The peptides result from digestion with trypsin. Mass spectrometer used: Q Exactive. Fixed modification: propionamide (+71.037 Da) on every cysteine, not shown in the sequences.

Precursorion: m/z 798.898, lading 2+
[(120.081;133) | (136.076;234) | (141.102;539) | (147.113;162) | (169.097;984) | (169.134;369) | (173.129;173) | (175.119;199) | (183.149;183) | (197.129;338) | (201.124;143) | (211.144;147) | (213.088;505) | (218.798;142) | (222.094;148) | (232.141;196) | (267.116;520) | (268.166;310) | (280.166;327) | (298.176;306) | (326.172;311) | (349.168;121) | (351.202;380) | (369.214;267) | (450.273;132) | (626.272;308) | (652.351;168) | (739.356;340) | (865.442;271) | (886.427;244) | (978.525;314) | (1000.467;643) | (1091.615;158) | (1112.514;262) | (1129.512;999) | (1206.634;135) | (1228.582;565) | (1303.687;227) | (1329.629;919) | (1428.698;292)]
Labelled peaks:
| m/z | ion |
|---|---|
| 175.119 | y1 +R |
| 349.168 | y2 +C |
| 626.272 | y4 +NY |
| 739.356 | y5 +L |
| 886.427 | y6 +F |
| 1000.467 | y7 +N |
| 1129.512 | y8 +E |
| 1228.582 | y9 +V |
| 1329.629 | y10 +T |
| 1428.698 | y11 +V |
| 169.097 | b2 +AP |
| 268.166 | b3 +V |
| 369.214 | b4 +T |
| 351.202 | b4-H2O |
| 450.273 | b5-H2O |
| 141.102 | a2 |
| 169.134 | int. PV-CO |
| 173.129 | int. VT-CO |
| 197.129 | int. PV |
| 201.124 | int. VT |
| 280.166 | int. PVT-H2O |
| 298.176 | int. PVT |
| 120.081 | F immonium |
| 136.076 | Y immonium |
Best candidate: APVTVENFLNYCR (0.99)
Mods: only the fixed ones
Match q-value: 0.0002
Observed mass: 1595.781 Da
Order not shown by the fragments: A1-P2, N10-Y11